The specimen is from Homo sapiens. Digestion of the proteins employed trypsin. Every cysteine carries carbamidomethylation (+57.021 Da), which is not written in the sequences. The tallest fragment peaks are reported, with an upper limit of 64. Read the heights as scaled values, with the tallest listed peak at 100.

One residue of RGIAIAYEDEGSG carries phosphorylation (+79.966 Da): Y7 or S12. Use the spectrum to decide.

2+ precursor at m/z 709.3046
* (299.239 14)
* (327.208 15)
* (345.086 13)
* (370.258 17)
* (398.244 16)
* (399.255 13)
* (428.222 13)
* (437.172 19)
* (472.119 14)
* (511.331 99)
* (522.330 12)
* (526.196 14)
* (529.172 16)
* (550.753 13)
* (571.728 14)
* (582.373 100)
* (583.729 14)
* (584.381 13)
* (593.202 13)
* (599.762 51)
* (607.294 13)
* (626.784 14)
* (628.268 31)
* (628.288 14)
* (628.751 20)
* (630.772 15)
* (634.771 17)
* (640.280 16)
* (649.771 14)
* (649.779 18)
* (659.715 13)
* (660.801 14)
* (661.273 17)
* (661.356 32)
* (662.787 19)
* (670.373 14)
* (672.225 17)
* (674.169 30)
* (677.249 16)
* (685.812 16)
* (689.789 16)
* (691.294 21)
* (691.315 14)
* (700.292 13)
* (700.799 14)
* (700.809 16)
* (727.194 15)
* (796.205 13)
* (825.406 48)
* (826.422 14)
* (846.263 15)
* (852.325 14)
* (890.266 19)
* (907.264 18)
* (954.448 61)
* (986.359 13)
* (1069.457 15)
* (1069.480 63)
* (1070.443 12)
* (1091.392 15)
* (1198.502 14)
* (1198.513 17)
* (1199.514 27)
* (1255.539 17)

Y7 bears the modification, and the peptide is RGIAIAY[+79.9663]EDEGSG. It is Y7, and not S12, that fits b10++ at 599.762, b8 at 954.448 and b9 at 1069.480.

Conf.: very high
Identified fragments: [(582.373, "b6"), (511.331, "b5"), (1069.480, "b9"), (954.448, "b8"), (599.762, "b10++"), (825.406, "b7"), (628.268, "b11++"), (662.787, "b12-H2O++"), (907.264, "y8"), (370.258, "a4"), (1198.513, "b10"), (1255.539, "b11"), (398.244, "b4"), (1091.392, "y10"), (327.208, "b3"), (700.799, "p-NH3++"), (593.202, "y6"), (700.292, "p-H2O++")]